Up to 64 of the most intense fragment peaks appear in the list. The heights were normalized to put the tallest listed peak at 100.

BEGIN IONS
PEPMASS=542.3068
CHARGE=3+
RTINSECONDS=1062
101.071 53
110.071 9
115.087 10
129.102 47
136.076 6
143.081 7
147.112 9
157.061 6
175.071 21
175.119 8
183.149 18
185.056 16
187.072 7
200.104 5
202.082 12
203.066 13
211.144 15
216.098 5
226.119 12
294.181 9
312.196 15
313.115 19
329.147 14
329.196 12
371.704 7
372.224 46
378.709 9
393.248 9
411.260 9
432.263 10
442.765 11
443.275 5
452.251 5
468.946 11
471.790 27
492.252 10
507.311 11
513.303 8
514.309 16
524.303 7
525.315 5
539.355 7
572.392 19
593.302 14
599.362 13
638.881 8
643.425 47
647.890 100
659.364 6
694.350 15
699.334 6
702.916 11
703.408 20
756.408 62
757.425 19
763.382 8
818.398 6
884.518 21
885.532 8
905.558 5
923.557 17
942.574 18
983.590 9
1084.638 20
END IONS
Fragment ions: y12++ 647.89, Imm-Q 101.07, y1-H2O 129.10, y3 372.22, y8 884.52, a2 175.07, y13-NH3++ 703.41, y10 1084.64, b3-H2O 313.12, b2-H2O 185.06, b2 203.07, y11++ 599.36, y8++ 442.77, y13-H2O++ 702.92, y12+++ 432.26, y1 147.11, int PLTV 411.26, y9 983.59, y12-H2O++ 638.88, int PLTVK 539.36, y6 659.36
Possible sequences: {"DSQPLTVKPSSLPQK": "90%"}
Precursor error: +9.5 ppm; Cleavages seen: 9 of 14; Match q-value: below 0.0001; From protein: Beta-hexosaminidase Amuc_2136 (Amuc_2136, B2UPR7); Residues: 601-615; Residues the ladder does not order: D1-S2, K8-P9, S10-L12, P13-Q14
Probable second peptide in the scan: AAGEIAGLKVR (2+, m/z 542.83): b2 143.08, y1 175.12, b3 200.10, b4 329.15, y6 643.43, y9 942.57

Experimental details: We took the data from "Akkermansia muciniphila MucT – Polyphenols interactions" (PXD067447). This one is from Akkermansia muciniphila ATCC BAA-835. The sample: strain: MucT (ATCC BAA-835); material: cells; medium: basal medium; treatment: vehicle control; time: 21 h. Digestion: trypsin. Run on Orbitrap Exploris 480, fragmented with HCD.